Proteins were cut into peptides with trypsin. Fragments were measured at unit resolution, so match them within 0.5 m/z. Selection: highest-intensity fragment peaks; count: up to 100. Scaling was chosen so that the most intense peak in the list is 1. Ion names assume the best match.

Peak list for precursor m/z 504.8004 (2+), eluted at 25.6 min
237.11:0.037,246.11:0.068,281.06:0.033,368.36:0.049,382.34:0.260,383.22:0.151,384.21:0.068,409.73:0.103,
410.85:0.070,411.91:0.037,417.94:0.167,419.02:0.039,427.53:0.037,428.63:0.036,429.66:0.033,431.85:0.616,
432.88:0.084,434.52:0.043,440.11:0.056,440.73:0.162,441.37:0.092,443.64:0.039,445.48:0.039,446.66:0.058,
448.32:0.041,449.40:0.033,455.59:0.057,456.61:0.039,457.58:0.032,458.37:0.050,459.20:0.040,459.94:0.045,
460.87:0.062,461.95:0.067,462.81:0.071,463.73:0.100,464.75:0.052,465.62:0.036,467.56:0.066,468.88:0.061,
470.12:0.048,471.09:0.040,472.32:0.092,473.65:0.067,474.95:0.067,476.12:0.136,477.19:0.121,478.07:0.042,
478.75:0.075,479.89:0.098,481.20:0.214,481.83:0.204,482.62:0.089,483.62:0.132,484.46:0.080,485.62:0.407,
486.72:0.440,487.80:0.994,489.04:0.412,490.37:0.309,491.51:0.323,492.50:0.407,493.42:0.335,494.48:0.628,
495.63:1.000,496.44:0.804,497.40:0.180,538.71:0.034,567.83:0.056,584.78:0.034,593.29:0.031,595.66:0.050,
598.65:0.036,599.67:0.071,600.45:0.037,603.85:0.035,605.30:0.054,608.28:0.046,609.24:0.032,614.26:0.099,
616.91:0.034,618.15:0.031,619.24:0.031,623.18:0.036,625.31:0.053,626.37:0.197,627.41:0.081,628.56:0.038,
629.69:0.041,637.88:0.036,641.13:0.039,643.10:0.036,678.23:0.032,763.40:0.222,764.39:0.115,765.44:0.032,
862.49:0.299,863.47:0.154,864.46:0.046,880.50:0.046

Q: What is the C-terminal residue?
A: Lysine [K].

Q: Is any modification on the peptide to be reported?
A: Negative.

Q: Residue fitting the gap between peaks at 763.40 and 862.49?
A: That is a gap of 99.09, so it matches valine (V) (residue mass 99.07).

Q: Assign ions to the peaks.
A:
246.11  y2 +VK
383.22  y3 +H
625.31  y5 +LE
626.37  b5
763.40  b6 +H
862.49  b7 +V
431.85  b7^2
382.34  b6^2 or y6-18^2
495.63  p-18^2
627.41  b5 13C
863.47  b7 13C

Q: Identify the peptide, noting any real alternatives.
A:
- INRLEHVK (confidence 98%)

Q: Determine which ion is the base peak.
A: The peak at m/z 495.63 belongs to p-18^2, i.e. the whole peptide after loss of water.

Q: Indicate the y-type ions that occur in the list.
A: y2, y3 and y5.

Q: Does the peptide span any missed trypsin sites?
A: 1: after R3.